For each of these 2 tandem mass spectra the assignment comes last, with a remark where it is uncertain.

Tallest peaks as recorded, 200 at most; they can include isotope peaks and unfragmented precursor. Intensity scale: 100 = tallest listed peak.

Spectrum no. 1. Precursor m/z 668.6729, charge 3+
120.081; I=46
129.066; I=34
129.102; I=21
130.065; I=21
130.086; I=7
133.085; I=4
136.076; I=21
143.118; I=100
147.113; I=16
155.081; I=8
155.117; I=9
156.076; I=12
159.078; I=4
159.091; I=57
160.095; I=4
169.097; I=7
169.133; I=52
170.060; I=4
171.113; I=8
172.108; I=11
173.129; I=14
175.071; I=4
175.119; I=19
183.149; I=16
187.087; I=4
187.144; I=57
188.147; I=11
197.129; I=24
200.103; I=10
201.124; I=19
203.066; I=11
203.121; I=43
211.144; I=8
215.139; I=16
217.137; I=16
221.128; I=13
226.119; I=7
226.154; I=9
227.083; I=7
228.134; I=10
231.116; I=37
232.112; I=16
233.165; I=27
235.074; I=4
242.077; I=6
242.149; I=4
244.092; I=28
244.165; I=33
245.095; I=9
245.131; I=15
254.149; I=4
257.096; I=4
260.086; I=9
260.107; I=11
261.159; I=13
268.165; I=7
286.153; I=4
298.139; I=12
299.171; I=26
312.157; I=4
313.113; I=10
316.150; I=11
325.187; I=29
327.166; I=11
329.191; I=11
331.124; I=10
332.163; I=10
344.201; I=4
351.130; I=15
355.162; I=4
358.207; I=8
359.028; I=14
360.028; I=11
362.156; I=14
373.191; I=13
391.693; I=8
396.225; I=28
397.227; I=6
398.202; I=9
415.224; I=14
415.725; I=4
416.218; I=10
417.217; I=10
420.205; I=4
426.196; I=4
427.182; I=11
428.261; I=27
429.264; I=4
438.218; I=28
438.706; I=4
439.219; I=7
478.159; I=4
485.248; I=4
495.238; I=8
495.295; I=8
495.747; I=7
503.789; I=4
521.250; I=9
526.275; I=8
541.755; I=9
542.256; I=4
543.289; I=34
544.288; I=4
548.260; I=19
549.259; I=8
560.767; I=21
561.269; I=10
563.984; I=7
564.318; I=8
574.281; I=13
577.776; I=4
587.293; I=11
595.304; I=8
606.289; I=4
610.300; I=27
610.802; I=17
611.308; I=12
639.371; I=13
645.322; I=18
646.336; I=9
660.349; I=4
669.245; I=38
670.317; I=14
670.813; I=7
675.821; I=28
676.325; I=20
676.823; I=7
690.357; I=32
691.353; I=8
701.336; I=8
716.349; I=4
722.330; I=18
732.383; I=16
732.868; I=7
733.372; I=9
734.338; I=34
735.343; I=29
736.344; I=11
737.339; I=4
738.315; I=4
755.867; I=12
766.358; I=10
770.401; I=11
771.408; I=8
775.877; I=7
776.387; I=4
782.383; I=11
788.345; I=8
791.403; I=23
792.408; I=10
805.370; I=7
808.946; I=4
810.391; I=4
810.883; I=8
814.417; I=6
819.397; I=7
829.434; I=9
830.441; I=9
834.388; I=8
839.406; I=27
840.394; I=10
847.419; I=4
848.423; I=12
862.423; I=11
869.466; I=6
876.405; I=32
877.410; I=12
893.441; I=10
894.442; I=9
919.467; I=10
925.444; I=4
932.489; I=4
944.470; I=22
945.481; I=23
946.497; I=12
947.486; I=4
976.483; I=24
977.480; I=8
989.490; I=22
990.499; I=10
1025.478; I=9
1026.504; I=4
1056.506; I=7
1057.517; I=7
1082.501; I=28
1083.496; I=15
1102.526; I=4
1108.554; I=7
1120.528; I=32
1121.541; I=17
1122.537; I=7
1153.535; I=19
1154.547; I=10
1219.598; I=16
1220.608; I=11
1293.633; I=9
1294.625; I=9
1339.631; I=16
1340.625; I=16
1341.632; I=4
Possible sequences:
  (+57.02)-IPVQAVWAGWGHASENPK - 0.70
Peak annotations:
ion	m/z
y1+	147.11
y2+	244.17
y3+	358.21
y5+	574.28
y6+	645.32
y7+	782.38
y7++	391.69
y8+	839.41
y8++	420.21
y9+	1025.48
y10+	1082.50
y10++	541.76
y11+	1153.54
y12+	1339.63
y12++	670.32
y15++	819.40
b1+	171.11
b2+	268.17
b4+	495.30
y1-H2O+	129.10
y1-NH3+	130.09
y2-H2O+	226.15
y15-H2O++	810.39
y15-NH3++	810.88
a1+	143.12
Imm-W	159.09
Imm-W 13C	160.10
y10++ 13C	542.26
y12++ 13C	670.81
y10+ 13C	1083.50
y11+ 13C	1154.55
y12+ 13C	1340.63
y12+ 13C2	1341.63

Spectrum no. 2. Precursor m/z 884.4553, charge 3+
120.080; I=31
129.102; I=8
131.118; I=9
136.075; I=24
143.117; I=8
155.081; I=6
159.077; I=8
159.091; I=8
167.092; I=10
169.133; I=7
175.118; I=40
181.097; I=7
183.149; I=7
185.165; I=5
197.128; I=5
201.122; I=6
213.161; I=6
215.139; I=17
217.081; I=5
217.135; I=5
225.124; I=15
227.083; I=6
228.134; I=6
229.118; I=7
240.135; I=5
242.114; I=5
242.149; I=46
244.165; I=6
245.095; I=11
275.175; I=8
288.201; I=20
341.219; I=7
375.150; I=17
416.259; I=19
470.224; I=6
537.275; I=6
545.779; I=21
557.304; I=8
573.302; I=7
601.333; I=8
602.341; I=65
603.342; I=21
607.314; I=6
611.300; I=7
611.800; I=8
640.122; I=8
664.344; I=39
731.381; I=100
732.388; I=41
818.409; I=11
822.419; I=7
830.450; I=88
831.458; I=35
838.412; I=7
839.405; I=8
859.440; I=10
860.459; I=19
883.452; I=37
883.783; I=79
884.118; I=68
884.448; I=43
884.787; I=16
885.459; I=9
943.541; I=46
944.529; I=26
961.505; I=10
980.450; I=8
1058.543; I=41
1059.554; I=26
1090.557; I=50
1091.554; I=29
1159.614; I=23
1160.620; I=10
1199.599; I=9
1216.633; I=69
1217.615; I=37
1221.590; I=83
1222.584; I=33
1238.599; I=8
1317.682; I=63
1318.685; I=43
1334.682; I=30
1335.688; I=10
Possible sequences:
  LQVEH(+57.02)PVTEMITGTDLVEWQLR - 0.70
  LQVE(+57.02)HPVTEMITGTDLVEWQLR - 0.05
Same sequence; the site is what is uncertain.
Peak annotations, assuming the first:
ion	m/z
y1+	175.12
y2+	288.20
y3+	416.26
y4+	602.34
y5+	731.38
y6+	830.45
y7+	943.54
y8+	1058.54
y9+	1159.61
y10+	1216.63
y11+	1317.68
b2+	242.15
b3+	341.22
b5+	664.34
b7+	860.46
b8+	961.51
b9+	1090.56
b9++	545.78
b10+	1221.59
b10++	611.30
b11+	1334.68
y10-NH3+	1199.60
b2-NH3+	225.12
b9-NH3++	537.28
prec+++	884.45
int(TG)	159.08
int(PV-CO)	169.13
int(LV-CO)	185.17
int(PV)	197.13
int(VT)	201.12
int(LV)	213.16
int(IT)	215.14
int(TD)	217.08
int(QV)	228.13
int(VE)	229.12
int(TGTD)	375.15
Imm-W	159.09
y4+ 13C	603.34
b10++ 13C	611.80
y5+ 13C	732.39
y6+ 13C	831.46
prec+++ 13C	884.79
y8+ 13C	1059.55
b9+ 13C	1091.55
y9+ 13C	1160.62
b10+ 13C	1222.58
y11+ 13C	1318.69
b11+ 13C	1335.69

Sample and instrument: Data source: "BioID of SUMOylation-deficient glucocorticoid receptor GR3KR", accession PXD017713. In terms of species, the sample is from Homo sapiens. Conditions of this sample: strain: Flp-In 293 T-REx; material: cells; genotype: BirA*-GR3KR SUMOylation-deficient glucocorticoid receptor (K277,293,703R), tetracycline-inducible; treatment: vehicle (ethanol); time: 6 h; extract: Strep-Tactin biotin pull-down. The proteins were cleaved with trypsin. MS/MS on LTQ Orbitrap Elite, fragmentation by HCD.